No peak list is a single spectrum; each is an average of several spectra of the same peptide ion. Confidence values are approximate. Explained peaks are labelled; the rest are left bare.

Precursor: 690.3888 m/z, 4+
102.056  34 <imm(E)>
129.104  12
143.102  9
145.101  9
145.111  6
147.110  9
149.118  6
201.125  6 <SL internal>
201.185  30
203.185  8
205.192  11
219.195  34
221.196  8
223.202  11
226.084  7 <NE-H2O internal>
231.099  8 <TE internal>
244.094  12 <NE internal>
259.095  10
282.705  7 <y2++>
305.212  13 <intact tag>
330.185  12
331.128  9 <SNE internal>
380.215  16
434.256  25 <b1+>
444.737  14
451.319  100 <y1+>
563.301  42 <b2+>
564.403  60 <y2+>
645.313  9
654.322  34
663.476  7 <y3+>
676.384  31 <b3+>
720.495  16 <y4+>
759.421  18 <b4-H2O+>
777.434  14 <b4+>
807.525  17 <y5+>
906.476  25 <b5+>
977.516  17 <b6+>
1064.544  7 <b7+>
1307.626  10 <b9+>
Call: [iTRAQ8plex]-EELTEASNELFSLIASGVIK[iTRAQ8plex]
Probability correct: 99%
Mods: an iTRAQ 8-plex tag on the N-terminus and an iTRAQ 8-plex tag on K20
Calculated mass: 2757.5262 Da
Intensity explained: 66%
From protein: Quinone oxidoreductase 1 (qorA, P28304)
Position in protein: 274-293
Residues the ladder does not order: N8-E9, L10-A15

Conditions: The origin of the sample is Escherichia coli. Fragmentation type: HCD.